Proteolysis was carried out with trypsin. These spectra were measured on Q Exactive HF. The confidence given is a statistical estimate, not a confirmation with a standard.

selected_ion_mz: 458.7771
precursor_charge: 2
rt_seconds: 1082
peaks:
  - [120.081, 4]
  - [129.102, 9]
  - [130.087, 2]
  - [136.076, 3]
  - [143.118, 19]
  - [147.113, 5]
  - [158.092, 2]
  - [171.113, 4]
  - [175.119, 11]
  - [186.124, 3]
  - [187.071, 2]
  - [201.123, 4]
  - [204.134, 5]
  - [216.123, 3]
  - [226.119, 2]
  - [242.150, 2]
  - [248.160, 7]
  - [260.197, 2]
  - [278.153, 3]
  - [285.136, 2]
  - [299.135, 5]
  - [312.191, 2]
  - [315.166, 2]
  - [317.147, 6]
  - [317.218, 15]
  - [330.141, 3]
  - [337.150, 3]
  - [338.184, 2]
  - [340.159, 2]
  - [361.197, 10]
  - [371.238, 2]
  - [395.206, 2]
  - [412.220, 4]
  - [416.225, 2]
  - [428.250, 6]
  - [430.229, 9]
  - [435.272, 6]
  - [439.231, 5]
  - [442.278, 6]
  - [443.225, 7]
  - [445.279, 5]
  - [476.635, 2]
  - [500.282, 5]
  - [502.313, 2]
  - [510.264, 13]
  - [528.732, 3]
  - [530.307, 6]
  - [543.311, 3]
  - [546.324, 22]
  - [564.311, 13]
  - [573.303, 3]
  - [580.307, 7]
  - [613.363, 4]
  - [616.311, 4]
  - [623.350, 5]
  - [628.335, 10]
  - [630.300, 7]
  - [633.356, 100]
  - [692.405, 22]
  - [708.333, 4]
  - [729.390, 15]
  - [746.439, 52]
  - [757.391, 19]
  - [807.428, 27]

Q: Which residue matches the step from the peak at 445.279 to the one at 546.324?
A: That is a gap of 101.045, so it matches threonine (T) (residue mass 101.048).

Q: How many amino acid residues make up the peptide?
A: Residue count: 9.

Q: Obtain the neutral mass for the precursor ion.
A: The m/z less the proton mass (1.00728), all multiplied by 2, is 915.540 Da.

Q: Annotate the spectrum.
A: y(1) = 147.113, y(2) = 204.134, y(3) = 317.218, y(4) = 445.279, y(5) = 546.324, y(6) = 633.356, y(7) = 746.439, b(2) = 171.113, y(1)-H2O = 129.102, y(1)-NH3 = 130.087, y(2)-H2O = 186.124, y(4)-NH3 = 428.250, a(2) = 143.118, int. IS = 201.123, int. QL = 242.150, int. STQ-H2O = 299.135, int. STQ = 317.147, int. ISTQ = 430.229

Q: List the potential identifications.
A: GIISTQLGK
Estimated probability: 99%
Competing matches: none

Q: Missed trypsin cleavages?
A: No.